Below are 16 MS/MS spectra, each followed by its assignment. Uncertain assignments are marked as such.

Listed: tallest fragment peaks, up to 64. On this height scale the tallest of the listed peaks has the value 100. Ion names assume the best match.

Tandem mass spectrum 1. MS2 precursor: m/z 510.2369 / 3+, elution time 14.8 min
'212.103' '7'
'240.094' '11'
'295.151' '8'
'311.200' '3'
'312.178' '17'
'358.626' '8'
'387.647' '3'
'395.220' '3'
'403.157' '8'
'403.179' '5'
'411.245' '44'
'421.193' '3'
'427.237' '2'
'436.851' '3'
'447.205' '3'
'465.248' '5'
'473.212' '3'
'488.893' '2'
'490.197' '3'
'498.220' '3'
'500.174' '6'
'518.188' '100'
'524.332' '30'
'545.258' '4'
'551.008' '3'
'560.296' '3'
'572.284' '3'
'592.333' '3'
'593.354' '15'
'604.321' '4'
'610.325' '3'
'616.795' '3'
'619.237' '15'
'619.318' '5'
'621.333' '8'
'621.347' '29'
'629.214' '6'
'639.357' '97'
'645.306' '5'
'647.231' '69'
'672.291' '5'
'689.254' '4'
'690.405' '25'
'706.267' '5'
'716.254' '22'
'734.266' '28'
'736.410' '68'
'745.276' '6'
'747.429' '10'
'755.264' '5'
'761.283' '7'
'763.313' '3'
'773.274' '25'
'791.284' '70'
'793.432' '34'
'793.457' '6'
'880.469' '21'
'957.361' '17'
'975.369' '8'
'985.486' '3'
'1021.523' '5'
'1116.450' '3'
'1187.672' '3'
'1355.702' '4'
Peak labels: nothing assigned
Possible peptides: no confident match

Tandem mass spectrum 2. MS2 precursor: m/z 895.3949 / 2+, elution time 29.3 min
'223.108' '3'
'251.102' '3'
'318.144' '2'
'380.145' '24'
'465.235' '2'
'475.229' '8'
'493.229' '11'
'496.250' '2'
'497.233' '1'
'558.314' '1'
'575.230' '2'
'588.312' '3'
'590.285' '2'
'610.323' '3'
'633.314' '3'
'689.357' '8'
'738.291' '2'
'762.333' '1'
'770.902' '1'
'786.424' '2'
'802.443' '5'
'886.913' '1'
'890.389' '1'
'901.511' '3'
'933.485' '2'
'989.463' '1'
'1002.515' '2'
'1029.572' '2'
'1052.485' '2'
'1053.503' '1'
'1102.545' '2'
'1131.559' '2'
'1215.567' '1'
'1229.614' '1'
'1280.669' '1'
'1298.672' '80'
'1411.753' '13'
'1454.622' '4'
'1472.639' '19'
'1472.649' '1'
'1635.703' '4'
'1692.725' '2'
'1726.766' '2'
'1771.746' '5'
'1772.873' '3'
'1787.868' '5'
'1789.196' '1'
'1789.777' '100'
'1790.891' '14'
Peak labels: b3+ (318.144); y4+ (496.250); b5+ (575.230); y5+ (633.314); b6+ (738.291); y9+ (1052.485); y10+ (1215.567); y12-H2O+ (1454.622); y12+ (1472.639); y13+ (1635.703); y14+ (1692.725); p+ (1789.777)
Possible peptides:
  PGYPC[Carbamidomethyl]YGTNFHGTYR, probability 0.90

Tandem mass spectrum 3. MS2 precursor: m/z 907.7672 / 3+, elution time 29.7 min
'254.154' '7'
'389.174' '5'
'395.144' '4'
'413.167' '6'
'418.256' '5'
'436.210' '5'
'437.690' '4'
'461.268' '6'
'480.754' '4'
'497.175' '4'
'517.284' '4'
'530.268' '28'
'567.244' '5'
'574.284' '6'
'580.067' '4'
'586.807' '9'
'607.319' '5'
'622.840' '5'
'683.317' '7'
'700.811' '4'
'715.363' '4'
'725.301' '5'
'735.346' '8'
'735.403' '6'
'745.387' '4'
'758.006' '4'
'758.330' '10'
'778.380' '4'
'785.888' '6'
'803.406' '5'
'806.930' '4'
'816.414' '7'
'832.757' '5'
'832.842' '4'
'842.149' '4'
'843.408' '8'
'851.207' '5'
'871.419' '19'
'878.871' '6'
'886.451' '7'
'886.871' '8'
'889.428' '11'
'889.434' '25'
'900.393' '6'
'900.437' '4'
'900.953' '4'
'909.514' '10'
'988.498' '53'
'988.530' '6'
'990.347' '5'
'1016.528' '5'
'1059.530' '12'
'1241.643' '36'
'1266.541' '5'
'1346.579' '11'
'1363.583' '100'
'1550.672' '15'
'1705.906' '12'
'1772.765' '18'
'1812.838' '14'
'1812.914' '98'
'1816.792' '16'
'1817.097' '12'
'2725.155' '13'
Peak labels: internal PAED (413.167); y4+ (461.268); y6+ (735.346); b7-H2O+ (758.330); b8-H2O+ (871.419); b8+ (889.428); b9+ (988.498); b10+ (1059.530); b12-H2O+ (1241.643); y11+ (1266.541); y12+ (1363.583)
Possible peptides:
  [Carbamidomethyl]-VSTTENSLVALSVPAEDDTC[Carbamidomethyl]NSQVK, probability 0.20
  VSTTE[Carbamidomethyl]NSLVALSVPAEDDTC[Carbamidomethyl]NSQVK, probability 0.10
The doubt is over which residue is modified.

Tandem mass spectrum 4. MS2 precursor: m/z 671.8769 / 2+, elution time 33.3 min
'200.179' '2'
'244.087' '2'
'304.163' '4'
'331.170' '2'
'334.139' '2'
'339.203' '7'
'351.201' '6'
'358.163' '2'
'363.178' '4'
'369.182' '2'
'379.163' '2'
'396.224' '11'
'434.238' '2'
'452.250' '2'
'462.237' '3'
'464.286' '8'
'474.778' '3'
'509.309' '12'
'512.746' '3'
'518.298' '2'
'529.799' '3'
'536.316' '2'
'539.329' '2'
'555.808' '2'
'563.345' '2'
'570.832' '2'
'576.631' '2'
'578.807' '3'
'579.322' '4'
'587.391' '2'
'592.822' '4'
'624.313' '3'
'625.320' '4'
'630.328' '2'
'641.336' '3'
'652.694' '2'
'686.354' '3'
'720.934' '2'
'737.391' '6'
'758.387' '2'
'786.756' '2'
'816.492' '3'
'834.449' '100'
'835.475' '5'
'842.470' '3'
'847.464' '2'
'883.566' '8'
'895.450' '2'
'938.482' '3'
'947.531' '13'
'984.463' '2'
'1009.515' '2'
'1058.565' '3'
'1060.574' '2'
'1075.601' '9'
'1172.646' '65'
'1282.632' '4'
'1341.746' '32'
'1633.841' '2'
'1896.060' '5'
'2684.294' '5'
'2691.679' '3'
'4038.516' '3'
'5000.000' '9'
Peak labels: internal PQL (339.203); b3+ (396.224); b4+ (509.309); y5+ (624.313); y6+ (737.391); y7+ (834.449); y8+ (947.531); y9-NH3+ (1058.565); y9+ (1075.601); y10+ (1172.646)
Possible peptides:
  [Carbamidomethyl]-LPQLPITNFSR, probability 0.90

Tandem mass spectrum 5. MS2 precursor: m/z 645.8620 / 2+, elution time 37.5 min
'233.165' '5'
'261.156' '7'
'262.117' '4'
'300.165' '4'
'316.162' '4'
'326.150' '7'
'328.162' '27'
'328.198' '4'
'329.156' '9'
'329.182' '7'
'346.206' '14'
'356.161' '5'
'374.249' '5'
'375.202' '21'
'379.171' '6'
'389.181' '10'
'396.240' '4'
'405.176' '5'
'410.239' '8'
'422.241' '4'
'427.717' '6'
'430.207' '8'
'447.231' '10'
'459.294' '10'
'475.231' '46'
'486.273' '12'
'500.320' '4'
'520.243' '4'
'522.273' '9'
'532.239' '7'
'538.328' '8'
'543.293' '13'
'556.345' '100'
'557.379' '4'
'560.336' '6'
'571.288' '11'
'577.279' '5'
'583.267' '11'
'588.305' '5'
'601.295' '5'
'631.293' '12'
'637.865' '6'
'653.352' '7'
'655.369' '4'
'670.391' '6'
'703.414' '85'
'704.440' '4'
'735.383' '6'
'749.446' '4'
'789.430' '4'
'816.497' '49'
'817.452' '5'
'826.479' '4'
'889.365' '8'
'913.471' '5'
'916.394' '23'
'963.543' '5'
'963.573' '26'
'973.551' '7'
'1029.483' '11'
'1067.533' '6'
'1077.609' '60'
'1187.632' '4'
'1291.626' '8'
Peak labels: internal NF (262.117); a3+ (300.165); b3+ (328.162); y3-H2O+ (328.198); y3-NH3+ (329.182); y3+ (346.206); internal NFL (375.202); internal PIQA (410.239); y4+ (459.294); b4+ (475.231); internal FPIQ (486.273); internal NFLF (522.273); y5+ (556.345); b5-NH3+ (571.288); y6+ (703.414); b6+ (735.383); y7+ (816.497); y8+ (963.573); y9+ (1077.609)
Possible peptides:
  [Carbamidomethyl]-GVNFLFPIQAK, probability 0.70

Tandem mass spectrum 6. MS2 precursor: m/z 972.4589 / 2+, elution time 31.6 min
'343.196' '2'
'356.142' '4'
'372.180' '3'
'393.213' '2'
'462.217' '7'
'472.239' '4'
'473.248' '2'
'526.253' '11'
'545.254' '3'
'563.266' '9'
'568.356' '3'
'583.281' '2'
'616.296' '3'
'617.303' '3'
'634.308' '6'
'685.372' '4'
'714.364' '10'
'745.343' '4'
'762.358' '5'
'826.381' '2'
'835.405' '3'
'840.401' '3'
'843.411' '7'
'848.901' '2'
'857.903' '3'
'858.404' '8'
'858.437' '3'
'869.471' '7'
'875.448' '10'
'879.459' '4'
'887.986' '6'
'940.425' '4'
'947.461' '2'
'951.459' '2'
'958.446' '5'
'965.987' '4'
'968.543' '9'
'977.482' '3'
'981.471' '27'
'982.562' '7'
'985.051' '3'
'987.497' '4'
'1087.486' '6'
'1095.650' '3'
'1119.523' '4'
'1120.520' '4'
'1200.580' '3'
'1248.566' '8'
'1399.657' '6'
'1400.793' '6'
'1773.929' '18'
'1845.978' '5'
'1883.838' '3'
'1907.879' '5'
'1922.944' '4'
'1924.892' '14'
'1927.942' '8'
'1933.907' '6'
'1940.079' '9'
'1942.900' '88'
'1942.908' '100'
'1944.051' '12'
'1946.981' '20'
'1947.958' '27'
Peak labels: b3+ (343.196); y4+ (462.217); b4+ (472.239); y5-H2O+ (545.254); y5+ (563.266); b5-H2O+ (583.281); y6-H2O+ (616.296); y6+ (634.308); b6+ (714.364); y7-NH3+ (745.343); y7+ (762.358); b7-NH3+ (826.381); b7+ (843.411); y15-H2O++ (848.901); y15++ (857.903); y8-NH3+ (858.404); y8+ (875.448); b8-H2O+ (940.425); b8+ (958.446)
Possible peptides:
  TQLEELEDE[Dehydrated]LQATEDAK, probability 0.25
  TQLEELED[Dehydrated]ELQATEDAK, probability 0.10
The doubt is over which residue is modified.

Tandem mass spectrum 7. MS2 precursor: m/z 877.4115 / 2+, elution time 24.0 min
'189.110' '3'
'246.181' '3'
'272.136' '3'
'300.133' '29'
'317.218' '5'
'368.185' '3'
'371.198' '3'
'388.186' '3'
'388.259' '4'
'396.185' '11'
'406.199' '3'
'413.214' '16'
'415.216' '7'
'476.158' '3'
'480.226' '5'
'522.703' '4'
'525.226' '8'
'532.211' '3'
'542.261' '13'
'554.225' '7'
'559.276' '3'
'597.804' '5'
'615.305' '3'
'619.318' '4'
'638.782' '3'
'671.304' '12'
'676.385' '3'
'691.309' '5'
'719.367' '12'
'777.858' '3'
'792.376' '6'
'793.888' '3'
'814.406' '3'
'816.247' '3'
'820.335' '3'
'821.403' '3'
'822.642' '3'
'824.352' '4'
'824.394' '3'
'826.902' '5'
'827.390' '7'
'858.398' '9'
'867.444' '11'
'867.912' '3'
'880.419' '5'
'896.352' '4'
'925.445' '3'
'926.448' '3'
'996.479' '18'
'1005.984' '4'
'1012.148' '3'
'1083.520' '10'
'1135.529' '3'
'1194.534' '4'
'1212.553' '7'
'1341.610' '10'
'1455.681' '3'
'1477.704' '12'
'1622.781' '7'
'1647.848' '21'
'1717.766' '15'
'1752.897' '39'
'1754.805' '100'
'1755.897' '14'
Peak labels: y2+ (246.181); a2+ (272.136); b2+ (300.133); y3+ (317.218); y4+ (388.259); b3-NH3+ (396.185); b3+ (413.214); b4-NH3+ (525.226); b4+ (542.261); y6+ (619.318); b5+ (671.304); y8+ (867.444); y9+ (996.479); y10+ (1083.520); y11-H2O+ (1194.534); y11+ (1212.553); y12+ (1341.610)
Possible peptides:
  [Carbamidomethyl]-NQLEESEFTC[Carbamidomethyl]AAAVK, probability 0.75

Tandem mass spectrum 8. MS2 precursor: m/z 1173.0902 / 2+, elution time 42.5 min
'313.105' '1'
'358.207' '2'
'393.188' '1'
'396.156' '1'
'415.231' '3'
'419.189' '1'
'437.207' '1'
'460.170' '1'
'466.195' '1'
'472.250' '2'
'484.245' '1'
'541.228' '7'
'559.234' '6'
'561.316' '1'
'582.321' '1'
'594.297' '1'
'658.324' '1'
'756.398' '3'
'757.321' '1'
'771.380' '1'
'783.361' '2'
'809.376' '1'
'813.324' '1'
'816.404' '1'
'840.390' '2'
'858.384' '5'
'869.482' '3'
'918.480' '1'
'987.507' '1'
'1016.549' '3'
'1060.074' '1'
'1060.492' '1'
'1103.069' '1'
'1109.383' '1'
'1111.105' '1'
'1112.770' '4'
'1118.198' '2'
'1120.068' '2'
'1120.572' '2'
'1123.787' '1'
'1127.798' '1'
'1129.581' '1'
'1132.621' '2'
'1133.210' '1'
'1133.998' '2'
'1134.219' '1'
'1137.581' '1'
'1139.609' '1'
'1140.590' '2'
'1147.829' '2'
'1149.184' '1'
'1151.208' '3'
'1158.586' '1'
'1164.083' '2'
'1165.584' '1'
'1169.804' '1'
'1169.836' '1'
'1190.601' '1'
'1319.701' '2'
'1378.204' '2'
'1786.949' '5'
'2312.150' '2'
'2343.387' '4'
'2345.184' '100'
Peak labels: y3+ (358.207); y4+ (472.250); b5-H2O+ (541.228); b5+ (559.234); y7+ (756.398); b8+ (858.384); y8+ (869.482); y9+ (1016.549); p-H2O++ (1164.083); y16+ (1786.949); p+ (2345.184)
Possible peptides:
  [Carbamidomethyl]-VEGSEPTTPFNLFIGNLNPNK, probability 0.35

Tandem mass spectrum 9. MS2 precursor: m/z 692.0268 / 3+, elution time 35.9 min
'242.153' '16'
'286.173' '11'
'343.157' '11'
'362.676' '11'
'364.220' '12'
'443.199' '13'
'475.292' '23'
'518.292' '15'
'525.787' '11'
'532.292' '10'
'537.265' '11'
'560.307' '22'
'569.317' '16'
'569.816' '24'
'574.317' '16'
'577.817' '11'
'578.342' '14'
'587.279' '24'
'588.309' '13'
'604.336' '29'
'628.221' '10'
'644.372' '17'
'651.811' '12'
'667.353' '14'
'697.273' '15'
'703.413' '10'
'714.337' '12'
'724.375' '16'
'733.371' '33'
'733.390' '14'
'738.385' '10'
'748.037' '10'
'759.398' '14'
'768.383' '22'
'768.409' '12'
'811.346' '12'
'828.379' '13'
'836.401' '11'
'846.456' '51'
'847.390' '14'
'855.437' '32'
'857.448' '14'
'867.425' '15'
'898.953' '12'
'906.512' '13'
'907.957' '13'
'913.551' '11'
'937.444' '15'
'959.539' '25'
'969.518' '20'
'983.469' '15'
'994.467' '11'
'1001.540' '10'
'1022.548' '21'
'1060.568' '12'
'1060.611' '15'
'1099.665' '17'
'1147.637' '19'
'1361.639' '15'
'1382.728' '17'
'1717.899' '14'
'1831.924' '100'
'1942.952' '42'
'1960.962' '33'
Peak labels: b2+ (242.153); y4+ (475.292); y10++ (574.317); y5+ (604.336); b6+ (714.337); y6+ (733.371); y13++ (738.385); b7-NH3+ (811.346); b7+ (828.379); y7+ (846.456); y16-H2O++ (907.957); y8+ (959.539); y9+ (1060.568); y10+ (1147.637); y15+ (1717.899); y17-H2O+ (1942.952); y17+ (1960.962)
Possible peptides:
  LQN[Deamidated]ELDNVSTLLEEAEKK, probability 0.95

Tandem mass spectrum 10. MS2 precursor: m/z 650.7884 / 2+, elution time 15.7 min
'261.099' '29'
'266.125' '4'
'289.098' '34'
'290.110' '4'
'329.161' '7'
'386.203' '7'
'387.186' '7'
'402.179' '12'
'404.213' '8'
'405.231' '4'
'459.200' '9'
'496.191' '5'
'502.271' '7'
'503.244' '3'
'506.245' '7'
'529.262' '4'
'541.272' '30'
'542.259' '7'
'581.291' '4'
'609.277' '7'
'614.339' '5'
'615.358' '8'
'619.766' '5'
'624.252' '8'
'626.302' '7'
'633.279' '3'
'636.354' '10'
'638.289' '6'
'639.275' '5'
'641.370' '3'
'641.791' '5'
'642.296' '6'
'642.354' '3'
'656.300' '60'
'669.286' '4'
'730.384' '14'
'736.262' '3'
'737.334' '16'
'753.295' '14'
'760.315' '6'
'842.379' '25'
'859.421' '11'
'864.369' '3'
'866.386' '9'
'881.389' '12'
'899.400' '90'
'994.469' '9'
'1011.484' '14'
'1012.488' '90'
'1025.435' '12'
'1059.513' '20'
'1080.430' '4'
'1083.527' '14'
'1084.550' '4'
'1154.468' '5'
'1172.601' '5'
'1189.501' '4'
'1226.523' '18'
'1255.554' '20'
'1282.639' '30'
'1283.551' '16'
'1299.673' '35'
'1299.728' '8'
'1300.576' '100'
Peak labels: a2+ (261.099); internal HQ (266.125); b2+ (289.098); y3-H2O+ (386.203); y3-NH3+ (387.186); b3+ (402.179); y3+ (404.213); b4+ (459.200); internal GWDH (496.191); y4+ (541.272); y9++ (542.259); y5-H2O+ (638.289); y5-NH3+ (639.275); p-H2O++ (641.791); p-H2O++ isotope (642.296); y5+ (656.300); b6+ (760.315); y6+ (842.379); y7-H2O+ (881.389); y7+ (899.400); y8-H2O+ (994.469); y8+ (1012.488); b8+ (1025.435); y9+ (1083.527); b9+ (1154.468); p+ (1300.576)
Possible peptides:
  [Carbamidomethyl]-C[Carbamidomethyl]ALGWDHQEK, probability 0.90

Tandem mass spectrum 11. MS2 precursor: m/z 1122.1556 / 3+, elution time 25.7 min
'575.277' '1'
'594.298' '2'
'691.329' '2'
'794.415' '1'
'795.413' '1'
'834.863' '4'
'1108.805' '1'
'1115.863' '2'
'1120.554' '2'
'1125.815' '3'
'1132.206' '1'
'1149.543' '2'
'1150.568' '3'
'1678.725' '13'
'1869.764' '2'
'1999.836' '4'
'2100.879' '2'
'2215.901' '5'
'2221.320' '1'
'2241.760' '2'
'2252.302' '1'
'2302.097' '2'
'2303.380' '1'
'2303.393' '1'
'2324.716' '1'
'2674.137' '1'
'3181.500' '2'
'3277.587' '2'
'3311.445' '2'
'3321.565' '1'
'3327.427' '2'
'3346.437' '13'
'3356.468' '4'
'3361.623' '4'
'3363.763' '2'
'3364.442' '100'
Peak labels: y10++ (575.277); b7+ (594.298); y6+ (691.329); b9+ (794.415); b18++ (834.863); b12-H2O+ (1120.554); y10+ (1149.543); y14-H2O+ (1678.725); b20+ (1999.836); b21+ (2100.879); b22+ (2215.901); b26+ (2674.137); p+ (3364.442)
Possible peptides:
  ASAGHAVSITQDDGGADDW[Oxidation]ETDPDFVNDVSEK, probability 0.35

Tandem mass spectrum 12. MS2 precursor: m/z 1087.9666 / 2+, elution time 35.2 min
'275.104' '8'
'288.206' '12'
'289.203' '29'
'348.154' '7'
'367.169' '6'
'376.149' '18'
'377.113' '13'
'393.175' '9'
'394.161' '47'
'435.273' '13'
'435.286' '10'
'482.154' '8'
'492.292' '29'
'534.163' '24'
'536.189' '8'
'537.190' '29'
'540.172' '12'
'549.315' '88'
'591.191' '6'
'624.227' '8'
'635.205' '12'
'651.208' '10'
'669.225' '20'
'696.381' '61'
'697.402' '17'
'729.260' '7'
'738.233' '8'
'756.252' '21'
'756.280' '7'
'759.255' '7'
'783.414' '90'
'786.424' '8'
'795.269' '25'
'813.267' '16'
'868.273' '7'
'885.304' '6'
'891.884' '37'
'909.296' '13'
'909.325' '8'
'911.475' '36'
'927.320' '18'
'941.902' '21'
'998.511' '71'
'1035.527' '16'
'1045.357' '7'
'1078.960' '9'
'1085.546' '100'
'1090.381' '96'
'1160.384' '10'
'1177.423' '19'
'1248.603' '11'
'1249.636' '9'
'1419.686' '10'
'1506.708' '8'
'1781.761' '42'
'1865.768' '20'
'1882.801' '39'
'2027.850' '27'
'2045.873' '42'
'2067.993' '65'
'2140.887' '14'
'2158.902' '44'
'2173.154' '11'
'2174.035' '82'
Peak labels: y2+ (288.206); y3+ (435.273); y4+ (492.292); y5+ (549.315); b5-H2O+ (651.208); b5+ (669.225); y6+ (696.381); b6+ (756.252); y7+ (783.414); b7-H2O+ (795.269); b8-H2O+ (909.325); y8+ (911.475); b8+ (927.320); y9+ (998.511); p-H2O++ (1078.960); y10+ (1085.546); b9+ (1090.381); b10-NH3+ (1160.384); b10+ (1177.423); y11+ (1248.603); y13+ (1419.686); y14+ (1506.708); y18-NH3+ (2027.850)
Possible peptides:
  [Carbamyl]-SYTC[Carbamidomethyl]NSGNYSSQSFGGFLR, probability 0.85

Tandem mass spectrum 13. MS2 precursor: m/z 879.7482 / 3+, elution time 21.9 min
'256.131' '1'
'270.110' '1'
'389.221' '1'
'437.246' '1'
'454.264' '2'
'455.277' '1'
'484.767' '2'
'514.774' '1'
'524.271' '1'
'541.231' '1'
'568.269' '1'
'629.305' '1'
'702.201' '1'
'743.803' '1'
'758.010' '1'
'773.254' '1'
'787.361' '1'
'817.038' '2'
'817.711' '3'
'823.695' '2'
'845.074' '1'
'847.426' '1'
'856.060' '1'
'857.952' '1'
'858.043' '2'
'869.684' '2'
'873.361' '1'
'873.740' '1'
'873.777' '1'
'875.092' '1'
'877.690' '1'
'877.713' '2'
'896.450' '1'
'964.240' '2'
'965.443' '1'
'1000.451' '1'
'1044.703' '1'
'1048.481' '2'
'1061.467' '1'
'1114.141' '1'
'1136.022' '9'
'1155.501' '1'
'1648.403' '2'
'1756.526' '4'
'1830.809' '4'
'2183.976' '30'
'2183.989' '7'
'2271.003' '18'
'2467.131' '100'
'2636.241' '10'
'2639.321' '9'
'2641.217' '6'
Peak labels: internal PSA (256.131); b5+ (454.264); y9++ (484.767); p-H2O+++ (873.740); y18++ (1000.451); y21++ (1136.022); y20+ (2183.976); y21+ (2271.003); y23+ (2467.131)
Possible peptides:
  AVPVSPSAVEEDEDEDGH[Carbamidomethyl]TVVATAR, probability 0.30

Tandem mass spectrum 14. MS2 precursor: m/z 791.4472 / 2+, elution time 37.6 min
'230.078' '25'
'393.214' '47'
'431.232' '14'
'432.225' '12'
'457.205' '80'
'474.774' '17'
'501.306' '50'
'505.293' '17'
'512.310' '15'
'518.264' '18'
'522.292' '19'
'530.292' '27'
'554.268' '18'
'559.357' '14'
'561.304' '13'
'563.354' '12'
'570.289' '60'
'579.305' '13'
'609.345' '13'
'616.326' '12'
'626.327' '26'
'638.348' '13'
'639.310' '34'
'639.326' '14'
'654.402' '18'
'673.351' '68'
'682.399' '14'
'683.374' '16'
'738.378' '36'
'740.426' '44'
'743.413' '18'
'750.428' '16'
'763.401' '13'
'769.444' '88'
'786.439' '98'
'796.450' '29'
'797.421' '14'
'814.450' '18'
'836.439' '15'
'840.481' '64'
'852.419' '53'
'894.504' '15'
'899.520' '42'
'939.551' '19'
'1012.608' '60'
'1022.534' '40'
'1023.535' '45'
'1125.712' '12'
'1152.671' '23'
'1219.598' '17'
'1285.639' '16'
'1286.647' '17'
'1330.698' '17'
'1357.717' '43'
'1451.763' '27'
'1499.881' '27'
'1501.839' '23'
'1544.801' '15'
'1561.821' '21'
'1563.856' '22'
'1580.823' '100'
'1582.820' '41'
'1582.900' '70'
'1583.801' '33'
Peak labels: b2+ (230.078); b4+ (457.205); y5+ (501.306); y11++ (563.354); b5+ (570.289); y6+ (616.326); y7+ (673.351); b6+ (683.374); y8+ (786.439); b7+ (796.450); y9+ (899.520); y10+ (1012.608)
Possible peptides:
  [Carbamidomethyl]-GDINILLIGDPSVAK, probability 0.70

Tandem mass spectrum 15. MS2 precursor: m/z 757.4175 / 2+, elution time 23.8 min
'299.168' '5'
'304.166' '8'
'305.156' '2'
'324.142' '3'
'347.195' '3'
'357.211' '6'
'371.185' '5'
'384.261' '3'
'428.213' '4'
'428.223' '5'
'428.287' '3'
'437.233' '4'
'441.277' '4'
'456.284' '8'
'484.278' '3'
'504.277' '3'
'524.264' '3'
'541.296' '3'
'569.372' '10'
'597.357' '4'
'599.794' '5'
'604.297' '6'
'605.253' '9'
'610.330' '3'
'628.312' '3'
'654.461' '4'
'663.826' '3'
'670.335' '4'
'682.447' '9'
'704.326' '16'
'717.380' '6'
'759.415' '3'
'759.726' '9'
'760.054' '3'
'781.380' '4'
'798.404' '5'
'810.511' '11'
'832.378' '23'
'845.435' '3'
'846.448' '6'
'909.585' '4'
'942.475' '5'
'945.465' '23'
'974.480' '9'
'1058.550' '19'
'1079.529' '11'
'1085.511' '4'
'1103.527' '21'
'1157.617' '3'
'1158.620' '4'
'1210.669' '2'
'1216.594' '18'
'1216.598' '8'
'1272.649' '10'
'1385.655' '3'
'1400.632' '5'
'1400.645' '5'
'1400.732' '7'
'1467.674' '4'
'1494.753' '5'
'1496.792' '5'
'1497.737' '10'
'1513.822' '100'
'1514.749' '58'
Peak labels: y2+ (304.166); b3+ (357.211); a4+ (428.287); b4+ (456.284); b5+ (569.372); y4+ (605.253); y10-NH3++ (628.312); b6+ (682.447); y5+ (704.326); b7+ (810.511); y6+ (832.378); b8+ (909.585); y7+ (945.465); y8+ (1058.550); y9+ (1157.617); y9+ isotope (1158.620); b10+ (1210.669); y10+ (1272.649); y11+ (1400.732); p+ (1513.822)
Possible peptides:
  LKDVLLQVE[Carbamidomethyl]DER, probability 0.45
  LKDVLLQVED[Carbamidomethyl]ER, probability 0.30
The doubt is over which residue is modified.

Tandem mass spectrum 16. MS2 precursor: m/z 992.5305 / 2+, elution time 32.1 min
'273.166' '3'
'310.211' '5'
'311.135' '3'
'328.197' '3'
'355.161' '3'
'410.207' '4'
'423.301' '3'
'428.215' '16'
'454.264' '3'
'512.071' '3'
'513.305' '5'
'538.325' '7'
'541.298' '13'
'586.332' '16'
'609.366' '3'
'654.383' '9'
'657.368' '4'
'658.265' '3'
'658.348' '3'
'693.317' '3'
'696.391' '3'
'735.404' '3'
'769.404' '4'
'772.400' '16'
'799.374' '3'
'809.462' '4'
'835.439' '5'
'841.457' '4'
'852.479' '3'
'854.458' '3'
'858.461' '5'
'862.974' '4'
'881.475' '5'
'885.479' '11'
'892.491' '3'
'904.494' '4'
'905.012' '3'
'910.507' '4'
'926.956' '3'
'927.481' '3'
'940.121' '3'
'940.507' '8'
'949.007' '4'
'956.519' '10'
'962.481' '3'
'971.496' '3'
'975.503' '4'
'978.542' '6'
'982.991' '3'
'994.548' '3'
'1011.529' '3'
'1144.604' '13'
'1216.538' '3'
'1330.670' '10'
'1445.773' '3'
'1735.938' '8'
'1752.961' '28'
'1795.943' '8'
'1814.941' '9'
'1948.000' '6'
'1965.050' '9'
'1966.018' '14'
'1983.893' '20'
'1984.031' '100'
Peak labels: internal PVI (310.211); b3-H2O+ (311.135); b4-H2O+ (410.207); internal PVII (423.301); b4+ (428.215); a5+ (513.305); internal PVIID (538.325); b5+ (541.298); y5+ (586.332); internal PVIIDA (609.366); b6+ (654.383); y6+ (657.368); b7+ (769.404); y7+ (772.400); y8+ (885.479); b9+ (927.481); y9+ (956.519); y11+ (1144.604); y13+ (1330.670); y17-NH3+ (1735.938); y17+ (1752.961); p+ (1984.031)
Possible peptides:
  [Carbamidomethyl]-SSPVIIDASTAIDAPSNLR, probability 0.75

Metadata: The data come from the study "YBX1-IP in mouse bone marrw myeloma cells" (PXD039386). The sample was taken from Mus musculus. Proteins interacting with YBX1 were immunoprecipitated from total lysate of mouse bone marrow myeloma cells using a YBX1 antibody and identified by mass spectrometry. Conditions of this sample: material: bone marrow myeloma cells; treatment: immunoprecipitation with anti-YBX1 antibody; extract: YBX1 immunoprecipitate, in-gel trypsin digest. The sample was digested using trypsin. Mass spectrometer: Q Exactive HF. Fragmentation method: CID.